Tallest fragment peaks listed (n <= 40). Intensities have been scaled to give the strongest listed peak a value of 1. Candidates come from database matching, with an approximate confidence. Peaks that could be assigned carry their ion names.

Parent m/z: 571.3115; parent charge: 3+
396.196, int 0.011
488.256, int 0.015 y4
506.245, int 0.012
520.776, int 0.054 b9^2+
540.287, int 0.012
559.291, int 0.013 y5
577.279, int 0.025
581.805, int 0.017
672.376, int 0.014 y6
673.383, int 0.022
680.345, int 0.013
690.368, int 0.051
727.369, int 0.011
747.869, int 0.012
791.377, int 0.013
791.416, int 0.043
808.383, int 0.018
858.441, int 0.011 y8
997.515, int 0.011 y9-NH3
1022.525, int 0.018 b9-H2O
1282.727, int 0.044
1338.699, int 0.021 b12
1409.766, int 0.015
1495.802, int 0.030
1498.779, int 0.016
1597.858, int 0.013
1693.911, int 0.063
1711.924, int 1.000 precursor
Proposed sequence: EALDRLRADLANAQR
Match probability: 0.90
Modified residues: none
Chemical formula: C70H122N26O24
Backbone bonds with an ion: 5 of 14
Source protein: Chaperone protein ClpB (clpB, Q9A9T4)
Protein's organism: Caulobacter vibrioides
Measured neutral mass: 1710.913 Da
Order not fixed by the main ion series: E1-R7, A8-D9, A13-R15
Likely interfering peptide: NTIDHVQITIAETEK [z=3] - y4 at 506.245 | y5 at 577.279 | y6 at 690.368 | y7 at 791.416

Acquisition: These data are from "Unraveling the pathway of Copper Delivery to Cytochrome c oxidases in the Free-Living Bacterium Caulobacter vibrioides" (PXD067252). Taxonomy: Caulobacter vibrioides NA1000. Digested with trypsin. Instrument | timsTOF Pro.